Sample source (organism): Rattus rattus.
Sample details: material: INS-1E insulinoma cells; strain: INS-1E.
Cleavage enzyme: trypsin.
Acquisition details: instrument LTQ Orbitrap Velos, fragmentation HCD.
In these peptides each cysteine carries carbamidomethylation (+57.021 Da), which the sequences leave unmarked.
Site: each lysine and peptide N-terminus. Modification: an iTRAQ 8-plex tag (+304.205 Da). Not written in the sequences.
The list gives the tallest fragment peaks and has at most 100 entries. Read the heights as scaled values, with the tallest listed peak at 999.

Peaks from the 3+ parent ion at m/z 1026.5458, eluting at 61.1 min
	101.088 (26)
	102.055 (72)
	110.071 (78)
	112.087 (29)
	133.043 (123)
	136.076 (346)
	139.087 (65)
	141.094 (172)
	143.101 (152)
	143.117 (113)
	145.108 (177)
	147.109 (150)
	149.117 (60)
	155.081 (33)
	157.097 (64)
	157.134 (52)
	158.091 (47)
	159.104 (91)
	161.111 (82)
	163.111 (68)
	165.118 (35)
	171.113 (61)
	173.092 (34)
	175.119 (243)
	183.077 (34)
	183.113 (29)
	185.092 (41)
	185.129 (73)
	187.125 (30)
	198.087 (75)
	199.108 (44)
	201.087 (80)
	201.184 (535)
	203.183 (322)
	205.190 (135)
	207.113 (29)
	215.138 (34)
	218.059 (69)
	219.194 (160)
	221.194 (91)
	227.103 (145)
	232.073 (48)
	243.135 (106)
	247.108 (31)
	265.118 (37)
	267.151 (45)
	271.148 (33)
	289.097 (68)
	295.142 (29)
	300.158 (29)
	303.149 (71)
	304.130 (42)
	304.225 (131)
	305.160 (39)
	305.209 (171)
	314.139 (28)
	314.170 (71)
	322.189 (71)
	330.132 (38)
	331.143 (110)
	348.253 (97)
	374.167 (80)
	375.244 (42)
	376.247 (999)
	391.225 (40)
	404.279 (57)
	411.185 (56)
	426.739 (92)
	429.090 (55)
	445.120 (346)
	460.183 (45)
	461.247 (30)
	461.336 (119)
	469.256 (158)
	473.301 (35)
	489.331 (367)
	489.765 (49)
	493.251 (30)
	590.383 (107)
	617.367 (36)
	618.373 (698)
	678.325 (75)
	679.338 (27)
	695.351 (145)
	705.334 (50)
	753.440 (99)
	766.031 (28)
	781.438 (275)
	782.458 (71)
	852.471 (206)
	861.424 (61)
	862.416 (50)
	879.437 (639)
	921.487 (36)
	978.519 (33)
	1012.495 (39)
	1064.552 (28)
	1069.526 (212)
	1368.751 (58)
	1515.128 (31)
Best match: ALEYACGIEAEVVGKPSPEFFR
Match confidence: 0.99
Mods: only the fixed ones; Elemental formula: C126[13C]14H217N33[15N]2O40S; Monoisotopic mass: 3076.6153 Da; Precursor mass error: +0.1 ppm
Assigned peaks:
| m/z | ion |
|---|---|
| 102.055 | imm(E) |
| 112.087 | imm(R-NH3) |
| 133.043 | imm(C(cam)) |
| 136.076 | imm(Y) |
| 143.117 | int(GI-CO) |
| 157.097 | int(VG) |
| 158.091 | y1-NH3 |
| 171.113 | int(GI) |
| 173.092 | int(EA-CO) |
| 175.119 | y1 |
| 183.077 | int(EA-H2O) |
| 185.092 | int(PS) |
| 199.108 | int(PE-CO) |
| 201.087 | int(EA) |
| 215.138 | int(LE-CO) |
| 218.059 | int(CG) |
| 227.103 | int(PE) |
| 232.073 | int(AC) |
| 243.135 | int(LE) |
| 267.151 | int(FF-CO) |
| 289.097 | int(ACG) |
| 295.142 | int(FF) |
| 300.158 | int(GIE) |
| 305.160 | y2-NH3 |
| 305.209 | cleaved tag |
| 314.139 | int(SPE) |
| 314.170 | int(IEA) |
| 322.189 | y2 |
| 330.132 | int(EAE) |
| 331.143 | int(CGI) |
| 348.253 | a1 |
| 374.167 | int(PEF) |
| 376.247 | b1 |
| 411.185 | int(PSPE) |
| 460.183 | int(CGIE) |
| 461.336 | a2 |
| 469.256 | y3 |
| 489.331 | b2 |
| 590.383 | a3 |
| 618.373 | b3 |
| 678.325 | y5-NH3 |
| 679.338 | y5-NH3 M+1 |
| 695.351 | y5 |
| 753.440 | a4 |
| 781.438 | b4 |
| 852.471 | b5 |
| 861.424 | y7-H2O |
| 862.416 | y7-NH3 |
| 879.437 | y7 |
| 1012.495 | b6 |
| 1069.526 | b7 |
| 1368.751 | y9 |